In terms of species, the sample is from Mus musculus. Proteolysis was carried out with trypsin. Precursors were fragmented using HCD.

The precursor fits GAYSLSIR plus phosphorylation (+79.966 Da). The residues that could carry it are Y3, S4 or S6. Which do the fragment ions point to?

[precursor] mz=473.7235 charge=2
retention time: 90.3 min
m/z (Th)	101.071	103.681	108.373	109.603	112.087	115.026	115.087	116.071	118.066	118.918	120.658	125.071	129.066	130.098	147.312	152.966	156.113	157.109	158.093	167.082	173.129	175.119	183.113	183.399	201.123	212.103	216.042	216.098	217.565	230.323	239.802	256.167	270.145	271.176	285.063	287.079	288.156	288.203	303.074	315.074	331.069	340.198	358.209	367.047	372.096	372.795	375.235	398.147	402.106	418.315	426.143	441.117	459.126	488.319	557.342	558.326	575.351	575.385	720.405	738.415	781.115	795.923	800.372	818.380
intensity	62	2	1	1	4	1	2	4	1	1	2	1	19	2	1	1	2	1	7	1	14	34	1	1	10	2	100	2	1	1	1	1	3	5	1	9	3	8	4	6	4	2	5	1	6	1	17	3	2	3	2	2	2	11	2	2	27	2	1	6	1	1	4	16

Ion(s) b3 at 372.096 and y5 at 575.351: match for Y3, no match for S4. The evidence from y3 at 375.235, y4 at 488.319 and y5 at 575.351 fits Y3 and not S6. GAY(ph)SLSIR, with Y3 as the site.

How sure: confident
Marked peaks: [(101.07, "a2"), (112.09, "imm R-NH3"), (129.07, "b2"), (157.11, "y1-H2O"), (158.09, "y1-NH3"), (173.13, "internal SL-CO"), (175.12, "y1"), (183.11, "internal SL-H2O"), (201.12, "internal SL"), (216.04, "imm Y(ph)"), (270.15, "internal SLS-H2O"), (271.18, "y2-NH3"), (287.08, "internal AY(ph)-CO"), (288.16, "internal SLS"), (288.20, "y2"), (303.07, "internal Y(ph)S-CO"), (315.07, "internal AY(ph)"), (331.07, "internal Y(ph)S"), (358.21, "y3-NH3"), (372.10, "b3"), (375.24, "y3"), (402.11, "internal AY(ph)S"), (441.12, "b4-H2O"), (459.13, "b4"), (488.32, "y4"), (557.34, "y5-H2O"), (558.33, "y5-NH3"), (575.35, "y5"), (800.37, "y6-H2O"), (818.38, "y6")]